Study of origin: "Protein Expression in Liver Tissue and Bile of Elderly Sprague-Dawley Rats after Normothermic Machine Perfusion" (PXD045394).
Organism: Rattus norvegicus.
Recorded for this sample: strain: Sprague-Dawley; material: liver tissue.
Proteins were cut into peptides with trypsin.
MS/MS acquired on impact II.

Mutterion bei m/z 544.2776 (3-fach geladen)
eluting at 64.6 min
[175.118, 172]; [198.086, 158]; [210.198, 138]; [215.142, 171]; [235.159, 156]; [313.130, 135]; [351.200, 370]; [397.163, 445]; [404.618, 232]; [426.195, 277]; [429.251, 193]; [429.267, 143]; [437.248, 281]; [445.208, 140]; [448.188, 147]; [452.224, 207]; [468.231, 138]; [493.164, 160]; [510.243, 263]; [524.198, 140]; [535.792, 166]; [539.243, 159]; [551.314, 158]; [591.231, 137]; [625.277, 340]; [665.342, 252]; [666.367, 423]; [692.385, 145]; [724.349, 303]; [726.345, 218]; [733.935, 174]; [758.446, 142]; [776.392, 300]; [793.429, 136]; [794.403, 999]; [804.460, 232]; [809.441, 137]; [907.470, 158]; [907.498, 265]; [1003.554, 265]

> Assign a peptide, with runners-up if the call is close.
MQHIDVLENSLGFK
Probability: 0.99

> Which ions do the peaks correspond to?
351.20,y3
397.16,b3
510.24,b4
551.31,y5
625.28,b5
724.35,b6
776.39,y7-H2O
794.40,y7
907.50,y8

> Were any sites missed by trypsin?
Missed cleavages: none.

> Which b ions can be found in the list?
b3, b4, b5 and b6.